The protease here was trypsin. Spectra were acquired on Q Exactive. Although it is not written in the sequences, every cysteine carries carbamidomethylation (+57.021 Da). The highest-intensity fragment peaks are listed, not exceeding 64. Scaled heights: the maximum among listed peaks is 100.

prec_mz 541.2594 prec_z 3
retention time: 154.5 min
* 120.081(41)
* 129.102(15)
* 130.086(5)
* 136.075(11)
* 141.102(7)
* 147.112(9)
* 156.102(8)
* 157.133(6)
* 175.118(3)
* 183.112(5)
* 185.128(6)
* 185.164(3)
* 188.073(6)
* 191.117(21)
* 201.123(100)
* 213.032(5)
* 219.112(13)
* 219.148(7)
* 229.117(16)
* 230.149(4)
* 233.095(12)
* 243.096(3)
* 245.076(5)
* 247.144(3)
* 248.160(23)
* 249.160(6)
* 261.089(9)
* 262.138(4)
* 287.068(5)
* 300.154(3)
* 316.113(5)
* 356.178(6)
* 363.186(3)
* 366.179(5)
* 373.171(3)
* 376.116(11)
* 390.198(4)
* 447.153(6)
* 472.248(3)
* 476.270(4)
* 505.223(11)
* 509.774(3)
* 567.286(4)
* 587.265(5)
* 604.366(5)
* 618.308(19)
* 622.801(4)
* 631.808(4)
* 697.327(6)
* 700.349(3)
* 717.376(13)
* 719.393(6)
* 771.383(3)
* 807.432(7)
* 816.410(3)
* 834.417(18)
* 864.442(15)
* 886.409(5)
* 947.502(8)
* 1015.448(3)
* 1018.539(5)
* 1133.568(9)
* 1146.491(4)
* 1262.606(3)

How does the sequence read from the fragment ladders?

The neutral mass calculated from the precursor m/z 541.2594 and charge 3+ is 1620.756 Da.

y ions: C-terminus first, starting mass water plus a proton (19.018):
y1 147.112: +128.094 = K
y2 248.160: +101.048 = T
y3 363.186: +115.026 = D
y4 476.270: +113.084 = L/I
y5 604.366: +128.096 = K
y6 719.393: +115.027 = D
y7 834.417: +115.024 = D
y8 947.502: +113.085 = L/I
y9 1018.539: +71.037 = A
y10 1133.568: +115.029 = D
y11 1262.606: +129.038 = E
Between the last y ion and the whole peptide (MH+): 359.16 = a gap, not read here

Series: b; read from: N-terminus; start: a proton (1.007):
b2 229.117: +228.110 = perhaps D + L/I, or E + V, or M + P (order unknown)
b? 1146.491: +917.374 = a gap, not read here

Across the two ladders, b 229.117 to the complement of y 1262.606: 131.05 = M

Putting the steps together: (228.110 Da)MEDALDDKLDTK. This is not a full sequence. Leu and Ile weigh the same, so both are written L.

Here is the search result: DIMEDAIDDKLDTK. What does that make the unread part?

DI accounts for the 228.110 gap (calc. 228.111).
Total: 1620.755 Da calculated, 1620.756 Da from the precursor.

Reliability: 0.99
Peak assignments:
201.123 a2
248.160 y2
834.417 y7
229.117 b2
129.102 y1-H2O
233.095 internal ME-CO
376.116 internal MED
261.089 internal ME
1133.568 y10
147.112 y1
947.502 y8
447.153 internal MEDA
185.128 internal AI
697.327 y12^2+
157.133 internal AI-CO
719.393 y6
316.113 internal EDA
1018.539 y9
604.366 y5
245.076 internal ED
130.086 y1-NH3
1146.491 b10
230.149 y2-H2O
631.808 y11^2+
567.286 y10^2+
476.270 y4
622.801 y11-H2O^2+
363.186 y3
509.774 y9^2+
1262.606 y11
816.410 y7-H2O
300.154 internal DAI